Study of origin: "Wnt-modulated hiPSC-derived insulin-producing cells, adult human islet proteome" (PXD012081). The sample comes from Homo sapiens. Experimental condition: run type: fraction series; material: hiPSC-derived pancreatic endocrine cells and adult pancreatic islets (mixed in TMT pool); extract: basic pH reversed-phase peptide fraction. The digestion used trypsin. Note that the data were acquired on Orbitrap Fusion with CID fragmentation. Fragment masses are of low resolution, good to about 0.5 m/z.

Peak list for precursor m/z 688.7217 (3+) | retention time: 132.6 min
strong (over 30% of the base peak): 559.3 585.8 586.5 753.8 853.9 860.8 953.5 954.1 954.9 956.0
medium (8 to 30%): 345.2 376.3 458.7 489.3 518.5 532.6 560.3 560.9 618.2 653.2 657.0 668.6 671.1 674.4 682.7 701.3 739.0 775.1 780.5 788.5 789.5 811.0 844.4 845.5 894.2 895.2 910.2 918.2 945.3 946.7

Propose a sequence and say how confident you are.
[TMT6plex]-DVDK[TMT6plex]FGNEITQLAR (0.99)

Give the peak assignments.
345.2: b1
458.7: b4++
532.6: b5++
559.3: b3
560.3: b3 13C
560.9: b6++
618.2: b7++
701.3: y6
739.0: b9++
753.8: y11++
780.5: b10-H2O++
789.5: b10++
811.0: y12++
853.9: b11++
860.8: y13++
910.2: b12++

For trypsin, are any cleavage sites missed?
1, namely after K4.

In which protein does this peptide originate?
Nuclear protein localization protein 4 homolog (NPLOC4, Q8TAT6), residues 428 to 441.

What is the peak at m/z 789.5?
Peak at m/z 789.5, assigned b10++: the first 10 residues (DVDKFGNEIT), charge 2+.

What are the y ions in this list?
y6, y11, y12 and y13.